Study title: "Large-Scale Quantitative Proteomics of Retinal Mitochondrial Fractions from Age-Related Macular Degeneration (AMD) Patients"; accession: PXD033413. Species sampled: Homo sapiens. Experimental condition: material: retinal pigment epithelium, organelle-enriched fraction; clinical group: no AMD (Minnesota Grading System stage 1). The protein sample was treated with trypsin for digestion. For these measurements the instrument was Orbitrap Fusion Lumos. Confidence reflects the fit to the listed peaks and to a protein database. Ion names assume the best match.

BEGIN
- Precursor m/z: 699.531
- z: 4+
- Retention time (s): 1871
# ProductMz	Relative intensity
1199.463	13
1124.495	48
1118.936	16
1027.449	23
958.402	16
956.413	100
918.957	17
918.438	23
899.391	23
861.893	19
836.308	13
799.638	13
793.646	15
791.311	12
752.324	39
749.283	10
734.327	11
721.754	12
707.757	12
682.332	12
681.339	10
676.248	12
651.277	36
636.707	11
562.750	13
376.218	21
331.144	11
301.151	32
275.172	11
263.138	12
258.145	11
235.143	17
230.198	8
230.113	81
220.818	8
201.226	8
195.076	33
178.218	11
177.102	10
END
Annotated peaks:
b2 230.113
y2-NH3 258.145
y2 275.172
b3 301.151
int(AVC(+57.02)) 331.144
y3 376.218
y10^2+ 562.750
y5 651.277
y6 752.324
y13^2+ 791.311
b13^2+ 836.308
y7 899.391
y8 956.413
y9 1027.449
y10 1124.495
Candidates, best first:
1. TQAVC(+57.02)C(+57.02)EDHIHC(+57.02)C(+57.02)PAGFTC(+57.02)DTQK (0.99)
Elemental formula: C111H171N35O40S5; Cleavages seen: 11 of 22; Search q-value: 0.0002; From protein: Progranulin (GRN, P28799); Residues: 310-332; Organism: Homo sapiens; Neutral mass: 2794.095 Da; Specificity: one end was not made by the enzyme